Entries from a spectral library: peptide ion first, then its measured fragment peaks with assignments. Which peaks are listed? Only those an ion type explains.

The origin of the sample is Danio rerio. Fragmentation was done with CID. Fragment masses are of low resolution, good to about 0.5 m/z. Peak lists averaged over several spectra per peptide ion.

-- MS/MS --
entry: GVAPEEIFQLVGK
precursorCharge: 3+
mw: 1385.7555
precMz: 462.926
idx,MZ,RA,label
1,227.80,856,b3
2,303.00,853,y3
3,346.20,3889,y6 2+
4,348.60,737,b7 2+
5,402.40,740,y7 2+
6,416.00,953,y4
7,422.00,770,b8 2+
8,457.00,3723,p-H2O 3+
9,486.20,1135,b9 2+
10,527.00,575,y5-NH3
11,542.80,1540,b10 2+
12,544.20,1058,y5
13,580.60,2510,y10 2+
14,583.00,1277,b6
15,592.60,2707,b11 2+
16,615.60,9999,y11 2+
17,620.60,825,b12 2+
18,691.20,2663,y6
19,696.00,1073,b7
Reliability: high

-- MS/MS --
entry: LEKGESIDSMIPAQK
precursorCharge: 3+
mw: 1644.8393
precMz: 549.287
idx,MZ,RA,label
1,387.80,643,y7 2+
2,437.20,935,b8 2+
3,443.20,9999,y4
4,444.20,2744,y4 isotope
5,471.20,692,b9-H2O 2+
6,480.20,799,b9 2+
7,540.20,663,b5-NH3
8,543.40,8085,p-H2O 3+
9,556.40,3430,y5
10,557.40,1605,y5 isotope
11,593.40,2052,b11-H2O 2+
12,602.20,2365,b11 2+
13,687.40,1407,y6
14,688.40,670,y6 isotope
15,702.40,645,y13 2+
16,741.40,741,b14-H2O 2+
17,750.40,824,b14 2+
18,757.40,1433,b7
19,758.40,793,b7 isotope
20,774.40,1187,y7
21,775.40,749,y7 isotope
22,871.40,643,y8-H2O
23,872.40,959,b8
24,873.40,636,b8 isotope
25,889.40,800,y8
26,959.40,671,b9
27,1090.60,704,b10
Reliability: high

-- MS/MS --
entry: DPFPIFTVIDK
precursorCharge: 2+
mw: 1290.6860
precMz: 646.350
idx,MZ,RA,label
1,341.80,1054,b3-H2O
2,359.80,4240,b3
3,466.60,1154,y8 2+
4,474.00,471,y4
5,540.00,9540,y9 2+
6,570.00,579,b5
7,575.00,1352,y5
8,588.60,531,y10 2+
9,637.00,880,p-H2O 2+
10,722.20,1474,y6
11,818.00,486,b7
12,835.20,1027,y7
13,917.20,490,b8
14,932.40,9999,y8
15,1079.40,926,y9
16,1145.40,560,b10
Reliability: high

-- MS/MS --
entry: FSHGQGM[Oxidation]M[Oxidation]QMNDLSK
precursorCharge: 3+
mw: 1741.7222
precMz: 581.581
idx,MZ,RA,label
1,234.00,1942,y2
2,347.20,1542,y3
3,454.60,1772,b8 2+
4,462.40,1880,y4
5,491.80,3479,y8 2+
6,518.80,2214,b9 2+
7,557.20,1951,b5
8,558.20,1997,y5-H2O
9,565.40,2498,y9 2+
10,575.60,9999,p-H2O 3+
11,593.80,1460,y10 2+
12,707.40,6157,y6
13,708.40,2482,y6 isotope
14,755.20,2099,b13 2+ or y13 2+
15,761.20,2975,b7
16,835.40,2903,y7
17,836.40,1610,y7 isotope
Reliability: high

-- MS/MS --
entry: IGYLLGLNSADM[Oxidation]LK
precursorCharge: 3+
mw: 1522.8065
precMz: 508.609
idx,MZ,RA,label
1,397.40,875,y7 2+
2,466.00,1128,b9 2+
3,482.80,1694,y9 2+
4,501.60,937,b10 2+
5,502.60,9999,p-H2O 3+
6,522.20,1107,y4
7,530.40,844,y10-H2O 2+
8,560.20,1135,b5
Reliability: high

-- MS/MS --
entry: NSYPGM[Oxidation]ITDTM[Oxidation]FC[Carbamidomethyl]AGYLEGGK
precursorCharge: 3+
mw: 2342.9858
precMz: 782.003
idx,MZ,RA,label
1,261.00,2534,y3
2,365.20,4797,b3
3,390.20,2148,y4
4,503.20,4489,y5
5,666.20,3479,y6 or b6
6,675.20,2854,y12 2+
7,696.20,2467,b12 2+
8,723.40,7655,y7
9,724.40,3945,y7 isotope
10,733.20,2976,y13 2+
11,766.80,2710,b13-H2O 2+
12,794.40,4711,y8
13,811.80,4416,b14 2+
14,830.80,2527,b15-H2O 2+ or y15-H2O 2+
15,839.80,6938,b15 2+ or y15 2+
16,880.40,2242,b8
17,921.80,3606,b16 2+
18,954.40,2971,y9
19,977.80,3198,b17 2+
20,990.40,9999,y18 2+
21,1042.80,2306,b18 2+
22,1101.40,2995,y10
23,1102.40,2447,y10 isotope
Reliability: high